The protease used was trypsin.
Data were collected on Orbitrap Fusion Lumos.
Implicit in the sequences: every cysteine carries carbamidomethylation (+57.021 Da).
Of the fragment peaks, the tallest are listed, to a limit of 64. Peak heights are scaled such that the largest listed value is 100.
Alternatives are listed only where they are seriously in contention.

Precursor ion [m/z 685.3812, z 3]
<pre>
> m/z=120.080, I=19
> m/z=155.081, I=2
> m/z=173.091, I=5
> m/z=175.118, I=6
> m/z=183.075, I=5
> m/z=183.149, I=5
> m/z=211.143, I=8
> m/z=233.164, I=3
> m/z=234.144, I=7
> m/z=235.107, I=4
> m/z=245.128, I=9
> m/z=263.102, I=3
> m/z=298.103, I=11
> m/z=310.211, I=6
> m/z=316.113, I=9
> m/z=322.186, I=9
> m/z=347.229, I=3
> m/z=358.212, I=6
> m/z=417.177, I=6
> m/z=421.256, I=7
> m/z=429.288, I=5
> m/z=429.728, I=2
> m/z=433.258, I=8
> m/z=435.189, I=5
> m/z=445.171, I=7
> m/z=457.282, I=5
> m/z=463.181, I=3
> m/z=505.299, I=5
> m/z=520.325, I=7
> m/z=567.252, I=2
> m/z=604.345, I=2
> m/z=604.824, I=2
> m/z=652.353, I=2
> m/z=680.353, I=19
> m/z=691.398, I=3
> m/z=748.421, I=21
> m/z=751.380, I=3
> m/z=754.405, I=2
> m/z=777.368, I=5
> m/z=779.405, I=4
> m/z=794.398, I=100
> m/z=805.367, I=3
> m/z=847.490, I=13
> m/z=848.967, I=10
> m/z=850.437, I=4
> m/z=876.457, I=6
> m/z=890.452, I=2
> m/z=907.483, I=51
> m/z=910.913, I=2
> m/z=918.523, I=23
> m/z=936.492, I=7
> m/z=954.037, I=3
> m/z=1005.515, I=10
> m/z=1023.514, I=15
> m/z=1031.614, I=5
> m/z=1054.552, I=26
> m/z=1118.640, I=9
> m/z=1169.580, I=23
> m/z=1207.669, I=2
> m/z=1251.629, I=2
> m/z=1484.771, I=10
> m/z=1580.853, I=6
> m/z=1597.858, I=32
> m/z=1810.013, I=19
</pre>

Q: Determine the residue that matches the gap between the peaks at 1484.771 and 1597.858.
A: The observed gap, 113.087, agrees with the residue mass of leucine or isoleucine (L/I), 113.084.

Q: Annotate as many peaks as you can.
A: 234.14 = y2 +SK | 347.23 = y3 +I | 505.30 = y5 +SA | 691.40 = y7 +SV | 748.42 = y8 +G | 847.49 = y9 +V | 918.52 = y10 +A | 1031.61 = y11 +I | 1118.64 = y12 +S | 1484.77 = y16 | 1597.86 = y17 +L | 848.97 = y18²⁺ +V | 1810.01 = y19 +L | 954.04 = y20²⁺ +P | 245.13 = b2 +FP | 358.21 = b3 +L | 457.28 = b4 +V | 936.49 = b9 | 1023.51 = b10 +S | 1005.52 = b10-H2O | 429.29 = a4 | 310.21 = internal-PLV | 120.08 = immonium F

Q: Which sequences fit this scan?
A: FPLVLGGDHSIAVGSVSAISK
Chance of being right: 0.99
Another precursor seems to contribute: EADFINCVVFR [z=2] - 175.12 = y1 | 316.11 = b3 | 322.19 = y2 | 421.26 = y3 | 463.18 = b4 | 520.33 = y4 | 680.35 = y5 | 794.40 = y6 | 907.48 = y7 | 1054.55 = y8 | 1169.58 = y9